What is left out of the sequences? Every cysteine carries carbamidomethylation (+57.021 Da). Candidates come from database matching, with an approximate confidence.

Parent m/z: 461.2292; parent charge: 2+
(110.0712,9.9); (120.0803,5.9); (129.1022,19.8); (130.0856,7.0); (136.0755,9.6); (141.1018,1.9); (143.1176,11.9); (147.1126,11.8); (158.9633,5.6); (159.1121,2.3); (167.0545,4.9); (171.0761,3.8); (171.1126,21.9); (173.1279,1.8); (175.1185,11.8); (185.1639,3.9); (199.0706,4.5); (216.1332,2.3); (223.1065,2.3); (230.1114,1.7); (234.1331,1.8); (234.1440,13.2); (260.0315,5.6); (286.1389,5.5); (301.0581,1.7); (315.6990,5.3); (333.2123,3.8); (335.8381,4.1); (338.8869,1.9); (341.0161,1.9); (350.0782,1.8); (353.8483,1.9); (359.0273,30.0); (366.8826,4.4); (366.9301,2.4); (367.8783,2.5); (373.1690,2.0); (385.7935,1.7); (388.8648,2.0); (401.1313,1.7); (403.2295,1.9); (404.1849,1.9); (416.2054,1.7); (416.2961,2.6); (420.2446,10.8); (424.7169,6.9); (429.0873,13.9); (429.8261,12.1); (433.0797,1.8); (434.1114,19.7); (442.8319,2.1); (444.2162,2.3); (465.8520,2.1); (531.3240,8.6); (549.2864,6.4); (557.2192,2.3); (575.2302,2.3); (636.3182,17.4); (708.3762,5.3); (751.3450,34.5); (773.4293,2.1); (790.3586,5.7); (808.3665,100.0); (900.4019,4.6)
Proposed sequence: LGDSESVSK (prob. 0.99)
PTMs: none
Formula: C37H64N10O17
Monoisotopic mass: 920.4451 Da
Backbone bonds with an ion: 8 of 8
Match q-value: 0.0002
Source protein: Ras GTPase-activating-like protein IQGAP2 (IQGAP2, Q13576)
Position in protein: 506-514
Peaks accounted for: 129.1022 [y1-H2O] | 130.0856 [y1-NH3] | 143.1176 [a2] | 147.1126 [y1] | 171.1126 [b2] | 216.1332 [y2-H2O] | 234.1440 [y2] | 286.1389 [b3] | 333.2123 [y3] | 373.1690 [b4] | 420.2446 [y4] | 549.2864 [y5] | 636.3182 [y6] | 751.3450 [y7] | 790.3586 [y8-H2O] | 808.3665 [y8]

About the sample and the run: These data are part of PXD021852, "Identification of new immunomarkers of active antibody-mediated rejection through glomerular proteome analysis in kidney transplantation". Organism of origin: Homo sapiens. Experimental condition: material: laser-microdissected glomeruli from FFPE kidney allograft biopsy. The peptides come from proteins digested with trypsin. Note that the instrument was Orbitrap Fusion Lumos.